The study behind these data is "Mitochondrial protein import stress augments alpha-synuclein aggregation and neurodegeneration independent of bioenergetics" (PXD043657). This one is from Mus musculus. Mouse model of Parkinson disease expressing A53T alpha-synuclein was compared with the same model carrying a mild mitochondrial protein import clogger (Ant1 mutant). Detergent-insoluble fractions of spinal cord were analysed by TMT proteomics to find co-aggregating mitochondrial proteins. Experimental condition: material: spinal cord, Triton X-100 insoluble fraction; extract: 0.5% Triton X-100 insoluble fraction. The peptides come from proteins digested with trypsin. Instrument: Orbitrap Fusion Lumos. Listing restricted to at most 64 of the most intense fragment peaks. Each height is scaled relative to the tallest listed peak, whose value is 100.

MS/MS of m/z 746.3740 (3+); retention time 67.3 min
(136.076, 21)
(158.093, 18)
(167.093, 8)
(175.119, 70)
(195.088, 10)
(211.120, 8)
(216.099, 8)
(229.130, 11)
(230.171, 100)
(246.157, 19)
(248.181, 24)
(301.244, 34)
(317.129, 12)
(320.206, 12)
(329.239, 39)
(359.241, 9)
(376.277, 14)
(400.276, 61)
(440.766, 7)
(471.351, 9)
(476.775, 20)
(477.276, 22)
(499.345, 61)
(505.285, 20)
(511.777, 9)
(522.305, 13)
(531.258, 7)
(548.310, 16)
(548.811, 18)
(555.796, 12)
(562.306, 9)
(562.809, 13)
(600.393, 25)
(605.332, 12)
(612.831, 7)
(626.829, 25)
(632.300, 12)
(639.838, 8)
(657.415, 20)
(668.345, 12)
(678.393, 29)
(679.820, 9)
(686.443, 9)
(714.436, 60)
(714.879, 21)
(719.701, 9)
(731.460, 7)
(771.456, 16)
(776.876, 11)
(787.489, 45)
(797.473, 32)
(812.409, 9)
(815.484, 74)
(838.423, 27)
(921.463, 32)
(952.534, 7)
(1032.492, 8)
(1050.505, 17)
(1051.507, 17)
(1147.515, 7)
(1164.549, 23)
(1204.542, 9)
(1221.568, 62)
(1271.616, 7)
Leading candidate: (tmt)-VAVTGGTHGNEM(ox)C(cam)GVYLAR (confidence 0.99)
Modifications: a TMT 6/10/11-plex tag on the N-terminus, oxidation on M12 and carbamidomethylation on C13
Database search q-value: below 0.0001
Protein match: N-acyl-aromatic-L-amino acid amidohydrolase (carboxylate-forming) (Acy3, Q91XE4)
Organism: Mus musculus
Neutral mass: 2236.100 Da
Order taken from the database: G14-V15
Fragment assignments: imm. Y (136.076), y1-NH3 (158.093), HG-CO internal (167.093), y1 (175.119), HG internal (195.088), TGG internal (216.099), y2-NH3 (229.130), cleaved tag (230.171), y2 (246.157), a1 (301.244), C(cam)GV internal (317.129), b1 (329.239), y3 (359.241), b2 (400.276), a3 (471.351), b8++ (476.775), b8++ isotope (477.276), b3 (499.345), b9++ (505.285), y4 (522.305), b10++ (562.306), b4 (600.393), b11++ (626.829), b5 (657.415), y6 (678.393), a6 (686.443), b6 (714.436), a7 (787.489), b7-H2O (797.473), b7 (815.484), y7 (838.423), y8-CH4SO (921.463), y9-CH4SO (1050.505), y9-CH4SO isotope (1051.507), y10-CH4SO (1164.549), y11-CH4SO (1221.568)